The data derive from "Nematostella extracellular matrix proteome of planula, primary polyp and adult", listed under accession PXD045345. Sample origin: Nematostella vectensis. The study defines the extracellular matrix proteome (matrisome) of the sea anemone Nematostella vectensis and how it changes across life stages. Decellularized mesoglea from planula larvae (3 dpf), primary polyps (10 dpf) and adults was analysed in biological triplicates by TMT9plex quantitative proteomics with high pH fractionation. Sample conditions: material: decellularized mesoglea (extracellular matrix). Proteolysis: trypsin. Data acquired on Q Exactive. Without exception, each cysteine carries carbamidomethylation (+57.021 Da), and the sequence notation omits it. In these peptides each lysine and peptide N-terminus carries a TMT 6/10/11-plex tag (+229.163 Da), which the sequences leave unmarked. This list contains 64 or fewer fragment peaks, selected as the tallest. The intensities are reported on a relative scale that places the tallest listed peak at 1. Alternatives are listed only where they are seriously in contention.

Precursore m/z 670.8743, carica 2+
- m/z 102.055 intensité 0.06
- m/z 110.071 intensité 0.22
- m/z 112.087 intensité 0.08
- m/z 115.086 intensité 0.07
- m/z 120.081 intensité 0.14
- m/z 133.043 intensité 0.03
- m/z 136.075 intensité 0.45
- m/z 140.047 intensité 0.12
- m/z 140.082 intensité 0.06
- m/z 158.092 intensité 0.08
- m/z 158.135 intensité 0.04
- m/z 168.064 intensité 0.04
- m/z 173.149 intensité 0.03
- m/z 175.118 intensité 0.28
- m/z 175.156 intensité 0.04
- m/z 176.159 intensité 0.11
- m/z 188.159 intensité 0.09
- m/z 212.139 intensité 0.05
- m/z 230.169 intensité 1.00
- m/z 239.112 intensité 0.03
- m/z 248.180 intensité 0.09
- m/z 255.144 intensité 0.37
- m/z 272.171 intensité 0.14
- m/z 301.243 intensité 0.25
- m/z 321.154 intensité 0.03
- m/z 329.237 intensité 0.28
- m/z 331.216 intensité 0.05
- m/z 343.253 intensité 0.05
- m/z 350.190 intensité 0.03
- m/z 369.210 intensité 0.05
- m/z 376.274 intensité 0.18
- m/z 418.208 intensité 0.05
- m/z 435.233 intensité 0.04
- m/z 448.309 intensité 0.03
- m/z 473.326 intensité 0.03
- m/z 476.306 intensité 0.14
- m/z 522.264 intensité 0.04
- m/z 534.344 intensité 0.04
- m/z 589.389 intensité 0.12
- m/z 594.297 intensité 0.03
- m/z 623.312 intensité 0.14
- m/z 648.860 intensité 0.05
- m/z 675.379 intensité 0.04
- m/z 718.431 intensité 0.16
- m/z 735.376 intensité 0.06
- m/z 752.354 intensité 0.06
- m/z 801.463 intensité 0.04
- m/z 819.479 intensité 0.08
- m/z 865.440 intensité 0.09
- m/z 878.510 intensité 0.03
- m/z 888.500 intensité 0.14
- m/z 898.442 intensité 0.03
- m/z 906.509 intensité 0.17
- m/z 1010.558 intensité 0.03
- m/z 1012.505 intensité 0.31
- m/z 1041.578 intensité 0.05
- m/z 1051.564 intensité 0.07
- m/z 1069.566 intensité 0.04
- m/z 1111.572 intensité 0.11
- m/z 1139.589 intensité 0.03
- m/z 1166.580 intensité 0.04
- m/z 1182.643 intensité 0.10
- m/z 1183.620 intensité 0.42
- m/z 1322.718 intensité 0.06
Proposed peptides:
* VFIETSYPR (99%)
PTMs: only the fixed ones
Chemical formula: C60[13C]4H98N13[15N]O17
Theoretical neutral mass: 1339.7339 Da
Precursor error: +0.1 ppm
Matched intensity: 66%
Backbone bonds with an ion: 8 of 8
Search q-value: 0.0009
From protein: Uncharacterized protein (NEMVEDRAFT_v1g198667, A7RL30)
Location: 3560-3568
Organism: Nematostella vectensis
Precursor neutral mass: 1339.734 Da
Peptide ends: one end was not made by the enzyme
Order not fixed by the main ion series: none
Peak assignments:
- m/z 102.055 intensité 0.06 = immonium E
- m/z 110.071 intensité 0.22 = ?
- m/z 112.087 intensité 0.08 = immonium R-NH3
- m/z 115.086 intensité 0.07 = ?
- m/z 120.081 intensité 0.14 = immonium F
- m/z 133.043 intensité 0.03 = ?
- m/z 136.075 intensité 0.45 = immonium Y
- m/z 140.047 intensité 0.12 = ?
- m/z 140.082 intensité 0.06 = ?
- m/z 158.092 intensité 0.08 = y1-NH3
- m/z 158.135 intensité 0.04 = ?
- m/z 168.064 intensité 0.04 = ?
- m/z 173.149 intensité 0.03 = ?
- m/z 175.118 intensité 0.28 = y1
- m/z 175.156 intensité 0.04 = ?
- m/z 176.159 intensité 0.11 = ?
- m/z 188.159 intensité 0.09 = ?
- m/z 212.139 intensité 0.05 = ?
- m/z 230.169 intensité 1.00 = tag ion
- m/z 239.112 intensité 0.03 = ?
- m/z 248.180 intensité 0.09 = ?
- m/z 255.144 intensité 0.37 = y2-NH3
- m/z 272.171 intensité 0.14 = y2
- m/z 301.243 intensité 0.25 = a1
- m/z 321.154 intensité 0.03 = ?
- m/z 329.237 intensité 0.28 = b1
- m/z 331.216 intensité 0.05 = ?
- m/z 343.253 intensité 0.05 = ?
- m/z 350.190 intensité 0.03 = ?
- m/z 369.210 intensité 0.05 = ?
- m/z 376.274 intensité 0.18 = ?
- m/z 418.208 intensité 0.05 = y3-NH3
- m/z 435.233 intensité 0.04 = y3
- m/z 448.309 intensité 0.03 = a2
- m/z 473.326 intensité 0.03 = ?
- m/z 476.306 intensité 0.14 = b2
- m/z 522.264 intensité 0.04 = y4
- m/z 534.344 intensité 0.04 = ?
- m/z 589.389 intensité 0.12 = b3
- m/z 594.297 intensité 0.03 = ?
- m/z 623.312 intensité 0.14 = y5
- m/z 648.860 intensité 0.05 = ?
- m/z 675.379 intensité 0.04 = ?
- m/z 718.431 intensité 0.16 = b4
- m/z 735.376 intensité 0.06 = ?
- m/z 752.354 intensité 0.06 = y6
- m/z 801.463 intensité 0.04 = b5-H2O
- m/z 819.479 intensité 0.08 = b5
- m/z 865.440 intensité 0.09 = y7
- m/z 878.510 intensité 0.03 = a6
- m/z 888.500 intensité 0.14 = b6-H2O
- m/z 898.442 intensité 0.03 = ?
- m/z 906.509 intensité 0.17 = b6
- m/z 1010.558 intensité 0.03 = ?
- m/z 1012.505 intensité 0.31 = y8
- m/z 1041.578 intensité 0.05 = a7
- m/z 1051.564 intensité 0.07 = b7-H2O
- m/z 1069.566 intensité 0.04 = b7
- m/z 1111.572 intensité 0.11 = ?
- m/z 1139.589 intensité 0.03 = ?
- m/z 1166.580 intensité 0.04 = ?
- m/z 1182.643 intensité 0.10 = ?
- m/z 1183.620 intensité 0.42 = ?
- m/z 1322.718 intensité 0.06 = ?